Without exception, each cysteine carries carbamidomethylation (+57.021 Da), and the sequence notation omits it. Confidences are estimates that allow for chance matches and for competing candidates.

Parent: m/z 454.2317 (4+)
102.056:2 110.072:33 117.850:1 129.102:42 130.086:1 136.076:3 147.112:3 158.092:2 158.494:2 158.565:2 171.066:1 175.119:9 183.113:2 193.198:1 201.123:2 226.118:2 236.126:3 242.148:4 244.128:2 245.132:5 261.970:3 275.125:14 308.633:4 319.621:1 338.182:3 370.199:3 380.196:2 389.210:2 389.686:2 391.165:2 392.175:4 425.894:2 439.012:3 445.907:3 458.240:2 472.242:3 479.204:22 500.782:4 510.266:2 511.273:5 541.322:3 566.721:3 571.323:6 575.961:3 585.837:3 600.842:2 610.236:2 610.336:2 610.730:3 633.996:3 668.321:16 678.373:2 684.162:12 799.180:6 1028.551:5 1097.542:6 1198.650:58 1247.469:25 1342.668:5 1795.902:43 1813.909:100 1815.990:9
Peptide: SRLDREASLLGHSGCR - 98%
PTMs: only the fixed ones
Calculated mass: 1812.9013 Da
Mass error: -2.0 ppm
Explained intensity: 50%
Bonds covered: 8 of 15
Protein: Uncharacterized chaperone protein YegD (yegD, P36928)
Species: Escherichia coli
Order not fixed by the main ion series: S1-D4, R5-S8, G14-C15
Assignments: 175.119 is y1; 392.175 is y3; 479.204 is y4; 308.633 is y5++; 1342.668 is y12; 458.240 is b8++; 1028.551 is b9; 571.323 is b10++; 1198.650 is b11; 445.907 is b12+++; 158.092 is y1-NH3; 610.336 is b5-H2O; 370.199 is b6-H2O++; 1813.909 is p; 541.322 is internal RLDR; 102.056 is E immonium; 110.072 is H immonium

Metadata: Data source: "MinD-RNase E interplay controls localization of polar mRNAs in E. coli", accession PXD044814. This sample is of Escherichia coli origin. Experimental condition: strain: chi1488 (minicell-producing); material: minicells (cell poles); extract: anti-GFP pull-down of MS2-GFP-bound RNA, on-bead tryptic digest. Proteins were proteolysed with trypsin. Instrument used: Q Exactive Plus. Fragment peaks have been charge-reduced to 1+ wherever their charge could be determined.